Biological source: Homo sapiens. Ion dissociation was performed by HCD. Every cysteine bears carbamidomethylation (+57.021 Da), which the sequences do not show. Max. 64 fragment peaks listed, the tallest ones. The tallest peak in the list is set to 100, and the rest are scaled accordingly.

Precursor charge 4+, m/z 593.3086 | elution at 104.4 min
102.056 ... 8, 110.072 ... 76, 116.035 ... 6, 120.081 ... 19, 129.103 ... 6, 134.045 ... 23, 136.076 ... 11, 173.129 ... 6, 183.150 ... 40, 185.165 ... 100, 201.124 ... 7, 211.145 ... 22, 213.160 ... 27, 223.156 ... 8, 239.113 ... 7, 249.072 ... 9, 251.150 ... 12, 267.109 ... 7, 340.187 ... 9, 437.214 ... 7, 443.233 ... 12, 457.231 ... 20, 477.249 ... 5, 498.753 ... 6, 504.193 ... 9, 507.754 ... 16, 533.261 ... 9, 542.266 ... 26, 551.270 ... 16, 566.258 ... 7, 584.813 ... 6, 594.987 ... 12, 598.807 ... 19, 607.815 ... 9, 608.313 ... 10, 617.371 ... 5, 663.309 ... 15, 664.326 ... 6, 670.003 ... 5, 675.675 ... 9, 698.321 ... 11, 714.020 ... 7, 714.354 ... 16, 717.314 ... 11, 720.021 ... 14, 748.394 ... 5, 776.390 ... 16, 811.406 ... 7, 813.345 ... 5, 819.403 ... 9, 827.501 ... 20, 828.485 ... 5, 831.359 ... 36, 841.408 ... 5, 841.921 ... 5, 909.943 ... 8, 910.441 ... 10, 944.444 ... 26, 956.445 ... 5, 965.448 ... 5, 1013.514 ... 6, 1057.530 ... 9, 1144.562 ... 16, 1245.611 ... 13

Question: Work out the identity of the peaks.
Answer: 134.045 y1 +D; 249.072 y2 +D; 504.193 y5 +PSA; 717.314 y7 +GR; 831.359 y8 +N; 944.444 y9 +I; 1057.530 y10 +L; 1144.562 y11 +S; 1245.611 y12 +T; 542.266 y15+++ +EIH; 841.408 y16++ +G; 909.943 y17++ +H; 720.021 y20+++ +PLE; 213.160 b2 +LV; 116.035 y1-H2O; 813.345 y8-H2O; 965.448 y18-H2O++; 185.165 a2; 173.129 int(SL-CO); 183.150 int(PL-CO); 201.124 int(SL); 211.145 int(PL); 223.156 int(IH-CO); 239.113 int(HT); 251.150 int(IH); 267.109 int(EH); 340.187 int(PLE); 437.214 int(LEHG); 477.249 int(PLEH); 663.309 int(PLEHGE); 102.056 Imm-E; 110.072 Imm-H; 910.441 y17++ iso1

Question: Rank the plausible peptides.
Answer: LVPLEHGEIHTSLINGRPSADD, probability 99%

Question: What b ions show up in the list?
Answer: b2.

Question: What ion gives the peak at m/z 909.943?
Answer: The signal at m/z 909.943 is annotated y17++: the last 17 residues (HGEIHTSLINGRPSADD), charge 2+.